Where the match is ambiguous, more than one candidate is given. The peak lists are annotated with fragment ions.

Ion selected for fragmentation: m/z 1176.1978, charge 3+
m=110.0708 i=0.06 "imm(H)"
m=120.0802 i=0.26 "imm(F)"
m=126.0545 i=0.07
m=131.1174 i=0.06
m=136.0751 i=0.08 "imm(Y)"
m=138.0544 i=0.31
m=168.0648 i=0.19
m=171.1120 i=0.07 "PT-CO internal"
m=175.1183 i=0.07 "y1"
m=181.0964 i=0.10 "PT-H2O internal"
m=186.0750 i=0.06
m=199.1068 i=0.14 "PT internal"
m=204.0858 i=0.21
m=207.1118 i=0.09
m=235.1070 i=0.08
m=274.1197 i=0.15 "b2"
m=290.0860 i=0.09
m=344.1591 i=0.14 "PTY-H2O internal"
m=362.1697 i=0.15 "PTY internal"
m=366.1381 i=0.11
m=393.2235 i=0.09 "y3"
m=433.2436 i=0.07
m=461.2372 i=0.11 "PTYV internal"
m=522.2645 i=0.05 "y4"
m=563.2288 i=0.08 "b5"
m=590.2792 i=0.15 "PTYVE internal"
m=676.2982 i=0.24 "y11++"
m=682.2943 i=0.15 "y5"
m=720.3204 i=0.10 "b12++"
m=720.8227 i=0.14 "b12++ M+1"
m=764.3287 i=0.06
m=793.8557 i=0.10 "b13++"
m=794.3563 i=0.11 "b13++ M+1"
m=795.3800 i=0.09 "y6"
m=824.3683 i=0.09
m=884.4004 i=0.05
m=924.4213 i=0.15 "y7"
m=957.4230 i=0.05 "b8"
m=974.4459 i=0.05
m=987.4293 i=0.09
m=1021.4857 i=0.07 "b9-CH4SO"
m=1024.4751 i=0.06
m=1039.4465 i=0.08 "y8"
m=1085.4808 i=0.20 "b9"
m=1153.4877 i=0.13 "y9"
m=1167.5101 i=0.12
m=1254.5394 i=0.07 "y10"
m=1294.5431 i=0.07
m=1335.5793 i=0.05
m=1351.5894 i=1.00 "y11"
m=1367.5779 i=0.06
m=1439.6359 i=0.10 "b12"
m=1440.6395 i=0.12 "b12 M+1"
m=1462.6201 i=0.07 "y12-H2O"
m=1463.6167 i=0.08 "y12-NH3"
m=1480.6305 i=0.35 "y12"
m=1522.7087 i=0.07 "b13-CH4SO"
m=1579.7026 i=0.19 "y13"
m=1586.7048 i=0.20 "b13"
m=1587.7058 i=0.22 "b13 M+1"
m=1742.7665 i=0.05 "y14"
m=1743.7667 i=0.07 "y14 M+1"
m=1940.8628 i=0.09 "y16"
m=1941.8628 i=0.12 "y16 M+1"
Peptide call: LC[+57.0215]M[+15.9949]AALSH[+57.0215]QPQEFPTYVEPTNDEIC[+57.0215]EAFR
Certainty: leaning, 70%
Precursor neutral mass: 3525.572 Da

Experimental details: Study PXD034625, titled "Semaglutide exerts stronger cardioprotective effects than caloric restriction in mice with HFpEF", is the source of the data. The specimen is from Mus musculus. Experimental condition: material: blood plasma. Protein cleavage by trypsin. MS/MS fragmentation: HCD.